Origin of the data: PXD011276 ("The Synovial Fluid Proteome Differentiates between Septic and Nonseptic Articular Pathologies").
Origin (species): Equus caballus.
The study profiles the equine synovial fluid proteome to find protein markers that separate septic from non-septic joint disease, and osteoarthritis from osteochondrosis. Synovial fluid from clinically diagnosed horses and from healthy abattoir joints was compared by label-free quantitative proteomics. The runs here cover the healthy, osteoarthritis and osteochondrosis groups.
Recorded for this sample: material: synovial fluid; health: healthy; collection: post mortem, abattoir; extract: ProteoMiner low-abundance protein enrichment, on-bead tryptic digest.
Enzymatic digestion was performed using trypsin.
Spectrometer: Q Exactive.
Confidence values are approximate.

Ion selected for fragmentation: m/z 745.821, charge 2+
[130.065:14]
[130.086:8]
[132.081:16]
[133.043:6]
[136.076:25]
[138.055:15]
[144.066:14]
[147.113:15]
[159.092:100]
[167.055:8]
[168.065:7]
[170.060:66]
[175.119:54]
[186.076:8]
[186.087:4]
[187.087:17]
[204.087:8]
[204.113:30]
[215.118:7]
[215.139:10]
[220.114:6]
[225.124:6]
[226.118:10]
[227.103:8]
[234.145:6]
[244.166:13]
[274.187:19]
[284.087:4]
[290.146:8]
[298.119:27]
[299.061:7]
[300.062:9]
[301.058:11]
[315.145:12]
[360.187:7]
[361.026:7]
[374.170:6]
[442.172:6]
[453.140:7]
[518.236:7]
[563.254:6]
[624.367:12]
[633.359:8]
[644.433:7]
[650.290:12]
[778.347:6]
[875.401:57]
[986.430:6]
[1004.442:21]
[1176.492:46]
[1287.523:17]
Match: WQGDEPQSSWDR (confidence 0.99)
Mods: none
Molecular formula: C64H87N19O23
Bonds covered: 8 of 11
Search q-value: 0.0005
Protein: Apolipoprotein A-I (APOA1, A0A9L0RR06)
Protein positions: 22-33
Organism: Equus caballus
Residues whose order the peaks leave open: W1-Q2, G3-D4, S9-W10
Fragment matches:
m/z 175.12: y1
m/z 290.15: y2
m/z 563.25: y4
m/z 650.29: y5
m/z 778.35: y6
m/z 875.40: y7
m/z 1004.44: y8
m/z 1176.49: y10
m/z 315.15: b2
m/z 986.43: y8-H2O
m/z 1287.52: y11-NH3
m/z 298.12: b2-NH3
m/z 186.09: internal QG
m/z 226.12: internal PQ
m/z 227.10: internal EP
m/z 159.09: imm. W